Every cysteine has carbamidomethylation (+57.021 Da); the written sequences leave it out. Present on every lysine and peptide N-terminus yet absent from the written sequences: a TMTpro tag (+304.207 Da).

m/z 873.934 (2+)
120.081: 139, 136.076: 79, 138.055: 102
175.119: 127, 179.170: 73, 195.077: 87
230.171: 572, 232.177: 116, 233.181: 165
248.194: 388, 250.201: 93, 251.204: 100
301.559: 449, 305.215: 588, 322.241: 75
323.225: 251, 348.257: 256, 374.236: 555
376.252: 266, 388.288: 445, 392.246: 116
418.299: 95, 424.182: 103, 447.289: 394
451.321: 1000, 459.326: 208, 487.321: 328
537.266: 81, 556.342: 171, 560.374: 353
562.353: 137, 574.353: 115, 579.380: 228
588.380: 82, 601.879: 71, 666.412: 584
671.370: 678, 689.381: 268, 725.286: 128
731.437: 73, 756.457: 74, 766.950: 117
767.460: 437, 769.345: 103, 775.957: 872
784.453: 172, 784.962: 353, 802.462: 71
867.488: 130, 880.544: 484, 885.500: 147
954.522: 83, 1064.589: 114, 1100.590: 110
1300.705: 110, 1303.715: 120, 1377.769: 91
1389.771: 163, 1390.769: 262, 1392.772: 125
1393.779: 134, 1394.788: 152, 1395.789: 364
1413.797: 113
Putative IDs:
1. S[Phospho]LS[Phospho]DLTSQK (more likely than not, 80%)
2. S[Phospho]LSDLT[Phospho]SQK (less likely, 15%)
Precursor neutral mass: 1745.853 Da
Matched peaks, assuming the first:
tag ion	305.215
y1+	451.321
b2-H3PO4+	487.321
y2-NH3+	562.353
y2+	579.380
y3+	666.412
y4+	767.460
b4-H3PO4+	769.345
y5+	880.544
y7-H3PO4+	1064.589

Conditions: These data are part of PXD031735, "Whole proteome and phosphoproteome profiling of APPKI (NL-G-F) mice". The sample comes from Mus musculus. The sample: material: brain. The digestion used trypsin. Data were collected with HCD fragmentation on Q Exactive HF.